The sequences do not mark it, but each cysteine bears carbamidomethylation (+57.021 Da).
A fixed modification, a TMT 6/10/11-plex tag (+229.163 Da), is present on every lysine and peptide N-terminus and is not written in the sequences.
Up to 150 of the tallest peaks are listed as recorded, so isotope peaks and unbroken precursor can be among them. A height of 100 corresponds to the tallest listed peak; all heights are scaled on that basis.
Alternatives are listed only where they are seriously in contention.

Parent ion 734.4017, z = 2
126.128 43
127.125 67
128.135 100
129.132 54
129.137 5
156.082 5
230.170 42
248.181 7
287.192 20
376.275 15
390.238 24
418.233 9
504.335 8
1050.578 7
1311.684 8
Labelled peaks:
376.275  y1
504.335  y2
1050.578  y8
287.192  b1
418.233  b2
390.238  a2
230.170  intact tag
126.128  reporter ion
127.125  reporter ion
128.135  reporter ion
129.132  reporter ion
129.137  reporter ion
Assignment: GMPGFSSAQK - 90%
Calculated mass: 1466.7957 Da; Error: -4.7 ppm; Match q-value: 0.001; From protein: Isovaleryl-CoA dehydrogenase, mitochondrial (ivd, Q7ZTH9); Location: 225-234; Protein's organism: Danio rerio; Stretches of unproven order: P3-A8

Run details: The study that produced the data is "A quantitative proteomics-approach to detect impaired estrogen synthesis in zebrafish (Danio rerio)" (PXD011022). Material from Danio rerio was analysed. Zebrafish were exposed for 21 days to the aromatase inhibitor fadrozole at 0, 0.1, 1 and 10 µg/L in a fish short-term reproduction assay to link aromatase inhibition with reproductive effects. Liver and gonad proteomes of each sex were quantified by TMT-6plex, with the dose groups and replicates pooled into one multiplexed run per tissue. enzyme=trypsin. The instrument was Q Exactive.